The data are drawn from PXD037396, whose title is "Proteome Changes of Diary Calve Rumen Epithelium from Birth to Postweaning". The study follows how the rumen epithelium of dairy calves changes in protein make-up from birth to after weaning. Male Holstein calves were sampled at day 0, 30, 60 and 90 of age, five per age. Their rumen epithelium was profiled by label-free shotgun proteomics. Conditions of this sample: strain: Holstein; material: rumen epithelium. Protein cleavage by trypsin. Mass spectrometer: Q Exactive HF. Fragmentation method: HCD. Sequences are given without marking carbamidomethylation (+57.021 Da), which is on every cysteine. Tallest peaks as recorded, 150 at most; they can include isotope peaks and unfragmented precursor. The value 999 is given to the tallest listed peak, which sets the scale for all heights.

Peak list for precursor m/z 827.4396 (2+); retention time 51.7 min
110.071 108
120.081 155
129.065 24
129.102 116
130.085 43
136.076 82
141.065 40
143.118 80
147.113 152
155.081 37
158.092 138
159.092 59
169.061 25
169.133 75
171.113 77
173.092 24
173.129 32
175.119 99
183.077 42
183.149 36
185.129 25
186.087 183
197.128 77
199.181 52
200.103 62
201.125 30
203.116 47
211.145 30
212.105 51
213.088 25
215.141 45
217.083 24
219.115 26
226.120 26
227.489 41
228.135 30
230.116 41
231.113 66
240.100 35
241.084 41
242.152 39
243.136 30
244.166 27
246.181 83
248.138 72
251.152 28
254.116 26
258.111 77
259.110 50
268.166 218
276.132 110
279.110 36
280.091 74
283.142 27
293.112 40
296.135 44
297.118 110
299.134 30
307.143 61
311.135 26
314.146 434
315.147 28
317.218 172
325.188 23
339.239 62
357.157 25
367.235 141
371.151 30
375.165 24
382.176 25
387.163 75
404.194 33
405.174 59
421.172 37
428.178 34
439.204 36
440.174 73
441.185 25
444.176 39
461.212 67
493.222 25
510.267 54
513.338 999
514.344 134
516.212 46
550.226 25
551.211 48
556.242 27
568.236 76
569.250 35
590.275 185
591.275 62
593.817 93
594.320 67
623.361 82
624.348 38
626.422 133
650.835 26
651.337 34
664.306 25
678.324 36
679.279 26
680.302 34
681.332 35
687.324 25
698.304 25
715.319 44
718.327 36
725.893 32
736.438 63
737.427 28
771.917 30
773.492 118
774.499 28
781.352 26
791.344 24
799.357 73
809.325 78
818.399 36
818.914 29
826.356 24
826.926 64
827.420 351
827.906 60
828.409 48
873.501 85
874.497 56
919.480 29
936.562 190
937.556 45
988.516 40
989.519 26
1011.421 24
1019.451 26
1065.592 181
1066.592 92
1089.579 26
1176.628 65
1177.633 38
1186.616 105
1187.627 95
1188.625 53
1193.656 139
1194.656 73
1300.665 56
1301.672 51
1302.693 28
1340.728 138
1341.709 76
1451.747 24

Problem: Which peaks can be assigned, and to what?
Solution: y1 (147.113) | y2 (246.181) | y3 (317.218) | y5 (513.338) | y6 (626.422) | y7 (773.492) | y8 (936.562) | y9 (1065.592) | y10 (1193.656) | y11 (1340.728) | b2 (186.087) | b3 (314.146) | b4 (461.212) | y1-H2O (129.102) | y1-NH3 (130.085) | y10-NH3 (1176.628) | y12-NH3 (1451.747) | y12-H2O(2+) (725.893) | b2-NH3 (169.061) | b3-H2O (296.135) | b3-NH3 (297.118) | b8-NH3 (1011.421) | a2 (158.092) | prec-NH3(2+) (818.914) | VA-CO internal (143.118) | PV-CO internal (169.133) | VA internal (171.113) | IP-CO internal (183.149) | PV internal (197.128) | AQ internal (200.103) | IP internal (211.145) | QF-CO internal (248.138) | PVA internal (268.166) | QF internal (276.132) | EY internal (293.112) | PVAV internal (367.235) | FQE-H2O internal (387.163) | QFQ internal (404.194) | FQE internal (405.174) | QEY internal (421.172) | FQEY internal (568.236) | F immonium (120.081) | Y immonium (136.076) | b3 13C (315.147) | y5 13C (514.344) | y7 13C (774.499) | y9 13C (1066.592) | y10-NH3 13C (1177.633) | y10 13C (1194.656)

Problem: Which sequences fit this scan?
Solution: {"NAQFQEYFIPVAVK": "firm, 99%"}